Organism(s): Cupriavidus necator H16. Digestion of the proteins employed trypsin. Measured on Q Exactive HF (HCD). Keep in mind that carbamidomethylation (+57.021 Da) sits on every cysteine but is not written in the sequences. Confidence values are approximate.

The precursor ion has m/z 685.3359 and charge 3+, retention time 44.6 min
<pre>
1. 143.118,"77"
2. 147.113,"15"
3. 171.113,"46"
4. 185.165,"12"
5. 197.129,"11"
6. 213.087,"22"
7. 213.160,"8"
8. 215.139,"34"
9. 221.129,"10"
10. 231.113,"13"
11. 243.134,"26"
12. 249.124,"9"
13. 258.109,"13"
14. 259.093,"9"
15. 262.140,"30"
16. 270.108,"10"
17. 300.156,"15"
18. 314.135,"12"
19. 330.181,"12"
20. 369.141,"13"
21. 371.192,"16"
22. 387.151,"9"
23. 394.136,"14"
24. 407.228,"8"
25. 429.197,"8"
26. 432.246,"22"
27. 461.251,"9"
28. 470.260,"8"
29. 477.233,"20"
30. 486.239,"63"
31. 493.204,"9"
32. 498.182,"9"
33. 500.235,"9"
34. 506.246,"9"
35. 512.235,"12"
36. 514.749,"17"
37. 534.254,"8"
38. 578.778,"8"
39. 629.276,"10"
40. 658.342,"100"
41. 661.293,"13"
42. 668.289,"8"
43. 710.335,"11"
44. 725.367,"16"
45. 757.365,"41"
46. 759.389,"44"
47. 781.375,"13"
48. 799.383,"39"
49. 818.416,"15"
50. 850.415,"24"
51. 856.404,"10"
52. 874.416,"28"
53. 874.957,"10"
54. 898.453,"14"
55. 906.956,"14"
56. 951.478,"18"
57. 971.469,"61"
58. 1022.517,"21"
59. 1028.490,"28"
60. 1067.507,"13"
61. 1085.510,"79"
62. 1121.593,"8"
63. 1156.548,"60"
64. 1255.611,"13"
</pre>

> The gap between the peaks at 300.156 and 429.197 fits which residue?
The step is 129.041; glutamate (E) has residue mass 129.043 and matches it.

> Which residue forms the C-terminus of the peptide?
K = lysine.

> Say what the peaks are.
147.113 is y1 +K | 262.140 is y2 +D | 432.246 is y4 +GL | 658.342 is y6 +PE | 759.389 is y7 +T | 874.416 is y8 +D | 971.469 is y9 +P | 486.239 is y9(2+) | 1028.490 is y10 +G | 514.749 is y10(2+) | 1085.510 is y11 +G | 1156.548 is y12 +A | 578.778 is y12(2+) | 1255.611 is y13 +V | 171.113 is b2 +GL | 300.156 is b3 +E | 429.197 is b4 +E | 799.383 is b8 | 898.453 is b9 +V | 371.192 is y7-H2O(2+) | 856.404 is y8-H2O | 477.233 is y9-H2O(2+) | 1067.507 is y11-H2O | 534.254 is y11-H2O(2+) | 668.289 is b7-H2O | 781.375 is b8-H2O | 951.478 is b10-H2O | 143.118 is a2 | 185.165 is internal-LV-CO | 213.087 is internal-PD | 213.160 is internal-LV | 215.139 is internal-LE-CO | 243.134 is internal-LE | 258.109 is internal-EGA | 259.093 is internal-EE | 270.108 is internal-GPD | 314.135 is internal-PDT | 387.151 is internal-EEGA | 512.235 is internal-PEGLD

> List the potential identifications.
GLEEGAELVAGGPDTPEGLDK - high